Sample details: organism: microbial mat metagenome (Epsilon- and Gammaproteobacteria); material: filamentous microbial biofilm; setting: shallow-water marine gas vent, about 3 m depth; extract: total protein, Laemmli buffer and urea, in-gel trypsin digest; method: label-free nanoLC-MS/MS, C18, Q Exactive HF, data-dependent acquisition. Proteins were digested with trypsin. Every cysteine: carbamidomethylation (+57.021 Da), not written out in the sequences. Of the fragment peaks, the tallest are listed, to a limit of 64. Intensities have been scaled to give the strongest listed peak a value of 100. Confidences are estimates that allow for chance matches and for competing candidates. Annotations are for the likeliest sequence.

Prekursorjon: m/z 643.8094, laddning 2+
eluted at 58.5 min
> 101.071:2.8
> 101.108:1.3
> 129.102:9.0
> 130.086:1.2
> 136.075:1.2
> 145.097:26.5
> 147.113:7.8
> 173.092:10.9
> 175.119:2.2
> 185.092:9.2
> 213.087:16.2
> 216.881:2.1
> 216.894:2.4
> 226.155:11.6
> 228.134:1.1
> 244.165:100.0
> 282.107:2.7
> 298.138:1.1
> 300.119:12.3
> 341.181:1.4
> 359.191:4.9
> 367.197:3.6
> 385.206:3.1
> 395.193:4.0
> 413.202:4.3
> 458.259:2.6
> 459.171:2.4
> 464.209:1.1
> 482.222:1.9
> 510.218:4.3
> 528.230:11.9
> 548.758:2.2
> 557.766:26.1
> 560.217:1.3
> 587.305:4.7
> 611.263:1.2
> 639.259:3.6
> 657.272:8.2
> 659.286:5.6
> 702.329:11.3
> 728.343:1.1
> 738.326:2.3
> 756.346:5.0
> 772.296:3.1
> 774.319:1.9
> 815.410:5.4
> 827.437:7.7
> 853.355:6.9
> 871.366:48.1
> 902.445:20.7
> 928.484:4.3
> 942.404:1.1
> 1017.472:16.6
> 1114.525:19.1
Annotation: y1 (147.113), y2 (244.165), y3 (359.191), y4 (458.259), y5 (587.305), y6 (702.329), y7 (815.410), y8 (902.445), y9 (1017.472), y10 (1114.525), y10++ (557.766), b2 (173.092), y1-H2O (129.102), y1-NH3 (130.086), y2-H2O (226.155), y3-H2O (341.181), y10-H2O++ (548.758), a2 (145.097), int(PD-CO) (185.092), int(PD) (213.087), int(PDS-H2O) (282.107), int(PDS) (300.119), int(PDSL) (413.202), int(DEVD) (459.171), int(PDSLD) (528.230), int(PDSLDE) (657.272), immonium K (101.108)
Peptide: TAPDSLDEVDPK - 99%
Modified residues: none | Molecular formula: C54H87N13O23 | Precursor mass error: +0.4 ppm | Explained intensity: 74% | Neutral mass: 1285.604 Da